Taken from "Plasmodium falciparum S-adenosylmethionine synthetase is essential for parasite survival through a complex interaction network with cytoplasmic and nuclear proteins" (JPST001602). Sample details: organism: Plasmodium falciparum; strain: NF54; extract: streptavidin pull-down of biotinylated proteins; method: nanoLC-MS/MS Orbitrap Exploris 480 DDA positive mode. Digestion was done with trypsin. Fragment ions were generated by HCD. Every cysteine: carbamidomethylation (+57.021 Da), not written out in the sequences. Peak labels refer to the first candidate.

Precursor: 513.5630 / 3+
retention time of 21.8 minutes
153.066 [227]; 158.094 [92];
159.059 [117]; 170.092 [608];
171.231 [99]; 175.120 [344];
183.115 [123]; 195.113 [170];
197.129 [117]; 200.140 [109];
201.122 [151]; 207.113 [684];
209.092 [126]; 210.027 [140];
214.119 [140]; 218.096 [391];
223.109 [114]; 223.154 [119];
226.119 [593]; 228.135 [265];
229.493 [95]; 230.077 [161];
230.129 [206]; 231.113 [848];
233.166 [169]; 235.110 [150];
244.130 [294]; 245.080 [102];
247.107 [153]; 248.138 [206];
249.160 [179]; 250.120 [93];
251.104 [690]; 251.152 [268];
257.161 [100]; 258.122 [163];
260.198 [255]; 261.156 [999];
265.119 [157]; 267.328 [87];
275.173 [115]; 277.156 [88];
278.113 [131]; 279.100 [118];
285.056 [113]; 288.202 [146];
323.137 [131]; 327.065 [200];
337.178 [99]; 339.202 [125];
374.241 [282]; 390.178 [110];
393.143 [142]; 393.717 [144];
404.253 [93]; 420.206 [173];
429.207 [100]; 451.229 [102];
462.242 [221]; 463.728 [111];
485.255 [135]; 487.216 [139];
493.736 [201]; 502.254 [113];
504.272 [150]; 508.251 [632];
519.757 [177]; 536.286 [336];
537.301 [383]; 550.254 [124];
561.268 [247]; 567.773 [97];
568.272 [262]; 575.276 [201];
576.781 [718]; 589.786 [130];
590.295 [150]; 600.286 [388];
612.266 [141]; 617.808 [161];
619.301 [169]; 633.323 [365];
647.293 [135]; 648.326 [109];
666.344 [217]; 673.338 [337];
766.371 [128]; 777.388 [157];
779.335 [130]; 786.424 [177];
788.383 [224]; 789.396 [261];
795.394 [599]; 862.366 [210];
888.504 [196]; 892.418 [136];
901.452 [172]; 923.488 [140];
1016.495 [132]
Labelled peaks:
275.173,y_2 +QK
536.286,y_4 +NF
673.338,y_5 +H
337.178,y_5²⁺
786.424,y_6 +I
393.717,y_6²⁺
901.452,y_7 +D
451.229,y_7²⁺
508.251,y_8²⁺ +N
589.786,y_9²⁺ +Y
647.293,y_10²⁺ +D
257.161,y_2-H2O
218.096,a_2
Proposed peptide: NMDYNDIHNFQK, 0.90
Modifications: none | Calculated mass: 1537.6620 Da | Precursor error: +3.4 ppm | Explained intensity: 13% | Cleavages seen: 8 of 11 | Neutral mass: 1537.667 Da | Order not shown by the fragments: N1-M2, N9-F10, Q11-K12